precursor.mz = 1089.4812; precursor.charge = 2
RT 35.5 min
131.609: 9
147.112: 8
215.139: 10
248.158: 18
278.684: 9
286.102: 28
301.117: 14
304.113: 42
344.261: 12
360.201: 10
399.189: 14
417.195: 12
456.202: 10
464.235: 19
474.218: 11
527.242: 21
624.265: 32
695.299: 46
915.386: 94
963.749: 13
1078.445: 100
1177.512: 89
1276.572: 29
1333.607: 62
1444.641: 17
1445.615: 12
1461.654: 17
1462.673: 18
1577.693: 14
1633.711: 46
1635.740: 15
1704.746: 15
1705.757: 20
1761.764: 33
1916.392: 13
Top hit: SDTLGAGDQGVVYGYAC[+57.0215]SETK (confidence 0.99)
Mods: carbamidomethylation on C17 | Chemical formula: C91H140N24O36S | Calculated monoisotopic mass: 2176.9583 Da | Error: -4.8 ppm | Bonds covered: 15 of 20 | Residues the ladder does not order: S1-T3, G7-D8, G14-Y15, S18-E19
Peak annotations:
131.609: 9 = ?
147.112: 8 = y1
215.139: 10 = internal TL
248.158: 18 = y2
278.684: 9 = ?
286.102: 28 = b3-H2O
301.117: 14 = ?
304.113: 42 = b3
344.261: 12 = ?
360.201: 10 = ?
399.189: 14 = b4-H2O
417.195: 12 = b4
456.202: 10 = b5-H2O
464.235: 19 = y4
474.218: 11 = b5
527.242: 21 = b6-H2O
624.265: 32 = y5
695.299: 46 = y6
915.386: 94 = y8
963.749: 13 = ?
1078.445: 100 = y9
1177.512: 89 = y10
1276.572: 29 = y11
1333.607: 62 = y12
1444.641: 17 = y13-NH3
1445.615: 12 = ?
1461.654: 17 = y13
1462.673: 18 = ?
1577.693: 14 = ?
1633.711: 46 = y15
1635.740: 15 = ?
1704.746: 15 = y16
1705.757: 20 = y16 isotope
1761.764: 33 = y17
1916.392: 13 = ?

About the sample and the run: The proteins had been digested by trypsin. Fragmentation was carried out by HCD, with LTQ Orbitrap Elite as the instrument.